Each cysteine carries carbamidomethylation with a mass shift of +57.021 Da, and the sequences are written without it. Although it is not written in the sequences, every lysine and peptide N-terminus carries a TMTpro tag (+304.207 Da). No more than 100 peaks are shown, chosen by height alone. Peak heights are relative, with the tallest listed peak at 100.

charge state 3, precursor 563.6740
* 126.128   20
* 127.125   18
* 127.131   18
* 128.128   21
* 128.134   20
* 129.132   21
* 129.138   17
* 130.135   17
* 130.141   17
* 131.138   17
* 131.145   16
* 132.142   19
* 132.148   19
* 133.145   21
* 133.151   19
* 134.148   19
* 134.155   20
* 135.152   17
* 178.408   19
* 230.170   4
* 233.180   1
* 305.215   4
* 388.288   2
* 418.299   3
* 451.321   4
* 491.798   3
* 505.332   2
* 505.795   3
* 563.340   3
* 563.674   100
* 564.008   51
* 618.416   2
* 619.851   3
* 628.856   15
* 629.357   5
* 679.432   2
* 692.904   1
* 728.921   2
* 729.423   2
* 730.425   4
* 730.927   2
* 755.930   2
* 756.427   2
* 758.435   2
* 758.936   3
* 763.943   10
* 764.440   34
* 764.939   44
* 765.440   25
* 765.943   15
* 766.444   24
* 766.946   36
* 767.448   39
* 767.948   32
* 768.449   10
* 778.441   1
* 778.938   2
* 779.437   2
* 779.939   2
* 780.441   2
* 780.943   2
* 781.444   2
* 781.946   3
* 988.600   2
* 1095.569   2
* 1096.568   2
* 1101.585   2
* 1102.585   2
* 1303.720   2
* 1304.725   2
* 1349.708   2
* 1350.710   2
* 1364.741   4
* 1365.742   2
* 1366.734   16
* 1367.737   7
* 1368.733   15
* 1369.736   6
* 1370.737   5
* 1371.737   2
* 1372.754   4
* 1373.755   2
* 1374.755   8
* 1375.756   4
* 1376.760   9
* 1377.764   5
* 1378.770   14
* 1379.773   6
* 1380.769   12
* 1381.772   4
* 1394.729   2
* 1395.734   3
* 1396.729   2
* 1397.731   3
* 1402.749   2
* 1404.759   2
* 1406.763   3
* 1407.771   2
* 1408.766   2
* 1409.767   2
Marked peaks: y1 451.321, y3 679.432, b1 418.299, b2 505.332, b3 618.416, parent^3 563.674, cleaved tag 305.215, reporter 126.128, reporter 127.125, reporter 127.131, reporter 128.128, reporter 128.134, reporter 129.132, reporter 129.138, reporter 130.135, reporter 130.141, reporter 131.138, reporter 131.145, reporter 132.142, reporter 132.148, reporter 133.145, reporter 133.151, reporter 134.148, reporter 134.155, reporter 135.152, parent^3 13C 564.008
Best candidate: LSLLQEVEK + a sodium ion in place of a proton (+21.982 Da) (site open)
Match probability: 0.40
Close rivals: none found
Measured neutral mass: 1688.000 Da

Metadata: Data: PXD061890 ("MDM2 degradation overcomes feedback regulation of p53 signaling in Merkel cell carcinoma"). Sample species: Homo sapiens. Enzyme: trypsin. The measurements used Orbitrap Fusion Lumos as the mass spectrometer and HCD for fragmentation.